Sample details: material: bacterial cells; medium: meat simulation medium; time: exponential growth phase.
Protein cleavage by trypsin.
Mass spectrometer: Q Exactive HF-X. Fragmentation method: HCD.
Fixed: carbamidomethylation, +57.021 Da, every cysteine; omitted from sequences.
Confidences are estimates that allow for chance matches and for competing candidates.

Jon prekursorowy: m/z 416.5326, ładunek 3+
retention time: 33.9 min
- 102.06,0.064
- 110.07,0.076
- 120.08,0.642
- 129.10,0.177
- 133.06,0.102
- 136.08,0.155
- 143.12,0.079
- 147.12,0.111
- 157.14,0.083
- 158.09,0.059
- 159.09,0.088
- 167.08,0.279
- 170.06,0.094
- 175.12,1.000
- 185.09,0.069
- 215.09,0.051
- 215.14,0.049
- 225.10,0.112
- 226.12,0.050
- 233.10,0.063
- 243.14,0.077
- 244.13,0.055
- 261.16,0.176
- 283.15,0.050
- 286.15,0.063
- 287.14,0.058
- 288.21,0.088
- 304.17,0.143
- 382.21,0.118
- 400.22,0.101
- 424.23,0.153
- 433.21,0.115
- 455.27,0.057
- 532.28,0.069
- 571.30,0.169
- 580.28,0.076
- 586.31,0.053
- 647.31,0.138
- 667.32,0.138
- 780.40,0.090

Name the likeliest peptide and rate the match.
1. DQSHLSFEER (confident, 99%)

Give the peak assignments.
102.06 is Imm-E, 110.07 is Imm-H, 120.08 is Imm-F, 158.09 is y1-17, 175.12 is y1, 225.10 is internal SH, 286.15 is y2-18, 287.14 is y2-17, 304.17 is y2, 433.21 is y3, 580.28 is y4, 667.32 is y5, 780.40 is y6

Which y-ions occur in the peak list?
y1, y2, y3, y4, y5 and y6.

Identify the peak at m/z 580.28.
That's y4 at m/z 580.28, in other words the last 4 residues (FEER), charge 1+.

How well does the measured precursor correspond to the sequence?
Calculated m/z: 416.5266; error: +14.5 ppm.